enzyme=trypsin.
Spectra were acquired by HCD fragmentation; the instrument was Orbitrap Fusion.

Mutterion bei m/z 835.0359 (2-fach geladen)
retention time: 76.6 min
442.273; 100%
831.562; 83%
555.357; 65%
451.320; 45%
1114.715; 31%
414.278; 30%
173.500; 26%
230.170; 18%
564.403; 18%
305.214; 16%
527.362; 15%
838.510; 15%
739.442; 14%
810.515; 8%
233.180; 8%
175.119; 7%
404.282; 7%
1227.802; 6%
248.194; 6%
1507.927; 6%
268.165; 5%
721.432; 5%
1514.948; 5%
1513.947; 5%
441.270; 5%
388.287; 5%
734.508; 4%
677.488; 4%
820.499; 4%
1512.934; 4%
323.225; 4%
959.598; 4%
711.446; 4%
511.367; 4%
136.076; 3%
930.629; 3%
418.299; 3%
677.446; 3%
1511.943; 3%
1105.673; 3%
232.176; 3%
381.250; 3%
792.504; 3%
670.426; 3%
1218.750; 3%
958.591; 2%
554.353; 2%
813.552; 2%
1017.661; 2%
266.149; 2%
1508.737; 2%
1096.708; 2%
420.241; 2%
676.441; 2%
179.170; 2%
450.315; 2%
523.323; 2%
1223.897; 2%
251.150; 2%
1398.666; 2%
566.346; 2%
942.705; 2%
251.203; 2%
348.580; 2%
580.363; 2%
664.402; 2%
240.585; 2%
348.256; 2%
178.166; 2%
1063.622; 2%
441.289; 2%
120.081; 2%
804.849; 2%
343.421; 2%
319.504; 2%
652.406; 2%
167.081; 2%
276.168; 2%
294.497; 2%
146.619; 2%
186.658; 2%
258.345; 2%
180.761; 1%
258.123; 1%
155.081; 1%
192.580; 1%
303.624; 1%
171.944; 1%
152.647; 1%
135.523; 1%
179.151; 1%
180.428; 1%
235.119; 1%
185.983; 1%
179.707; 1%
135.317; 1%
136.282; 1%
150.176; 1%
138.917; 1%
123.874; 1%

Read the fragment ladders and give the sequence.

The precursor ion at m/z 835.0359 carries charge 2+, so its neutral mass is 1668.057 Da.

From the C-terminus, the y series, with water plus one proton (19.018) as its origin:
y1 451.320: +432.302 = K(+304.21)
y2 564.403: +113.083 = L/I
y3 677.488: +113.085 = L/I
y4 734.508: +57.020 = G
y5 831.562: +97.054 = P
y6 930.629: +99.067 = V
y7 1017.661: +87.032 = S
y8 1114.715: +97.054 = P
y9 1227.802: +113.087 = L/I
The whole peptide (MH+) lies 441.26 above the last y ion, matching H with the terminal +304.21

Series: b; read from: N-terminus; start: a proton (1.007):
b1 442.273: +441.266 = H with the terminal +304.21
b2 555.357: +113.084 = L/I
b3 652.406: +97.049 = P
b4 739.442: +87.036 = S
b5 838.510: +99.068 = V
b ion 1105.673: +267.163 = a gap, not read here
b ion 1218.750: +113.077 = L/I
Last b ion to whole peptide (MH+, less water): 432.30 = K(+304.21)

It matches (tmtpro)-HLPSVPGLLK(tmtpro), which is 1668.058 Da by calculation. Caveat: nothing in these steps tells L from I.

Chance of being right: 99%
Annotated peaks: PG internal (155.081); PGL internal (268.165); intact tag (305.214); PGLL internal (381.250); a1 (414.278); b1 (442.273); y1 (451.320); a2 (527.362); b2 (555.357); y2 (564.403); b3 (652.406); y3 (677.488); a4 (711.446); b4-18 (721.432); y4 (734.508); b4 (739.442); a5 (810.515); b5-18 (820.499); y5 (831.562); b5 (838.510); y6 (930.629); y7 (1017.661); y8-18 (1096.708); b8 (1105.673); y8 (1114.715); b9 (1218.750); y9 (1227.802)